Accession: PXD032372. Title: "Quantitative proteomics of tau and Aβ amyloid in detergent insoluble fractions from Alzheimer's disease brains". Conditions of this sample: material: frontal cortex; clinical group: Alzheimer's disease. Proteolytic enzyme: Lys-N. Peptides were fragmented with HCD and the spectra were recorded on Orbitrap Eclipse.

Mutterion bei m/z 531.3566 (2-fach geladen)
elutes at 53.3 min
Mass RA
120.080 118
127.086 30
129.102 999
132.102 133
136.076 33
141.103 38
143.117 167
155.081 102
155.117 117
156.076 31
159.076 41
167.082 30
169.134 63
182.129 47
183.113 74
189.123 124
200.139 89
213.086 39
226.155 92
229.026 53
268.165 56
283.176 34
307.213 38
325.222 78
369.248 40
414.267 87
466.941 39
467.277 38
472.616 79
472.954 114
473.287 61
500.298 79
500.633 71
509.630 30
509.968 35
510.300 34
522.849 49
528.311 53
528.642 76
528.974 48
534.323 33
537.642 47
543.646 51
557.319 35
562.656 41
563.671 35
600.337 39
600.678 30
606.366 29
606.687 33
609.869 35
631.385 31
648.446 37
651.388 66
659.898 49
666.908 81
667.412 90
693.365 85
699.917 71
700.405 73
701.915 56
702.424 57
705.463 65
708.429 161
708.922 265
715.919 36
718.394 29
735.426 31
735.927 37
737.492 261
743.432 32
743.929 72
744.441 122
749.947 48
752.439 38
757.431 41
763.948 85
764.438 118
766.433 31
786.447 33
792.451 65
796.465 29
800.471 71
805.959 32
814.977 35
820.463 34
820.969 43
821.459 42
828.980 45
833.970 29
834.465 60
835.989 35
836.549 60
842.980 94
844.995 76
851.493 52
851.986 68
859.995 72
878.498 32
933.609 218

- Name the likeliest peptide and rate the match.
  KPVPLIGPKL (prob. 0.99)

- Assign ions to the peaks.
    737.492 y7
  933.609 y9
  132.102 y1
  226.155 b2
  414.267 y4
  325.222 b3
  705.463 b7
  836.549 y8
  522.849 precursor-NH3++
  369.248 y7++
  307.213 b3-H2O
  648.446 b6

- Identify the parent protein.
  Saccharopine dehydrogenase-like oxidoreductase (SCCPDH, Q8NBX0), residues 220 to 229.

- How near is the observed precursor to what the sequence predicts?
  The error is -2.1 ppm, given a calculated m/z of 531.3577.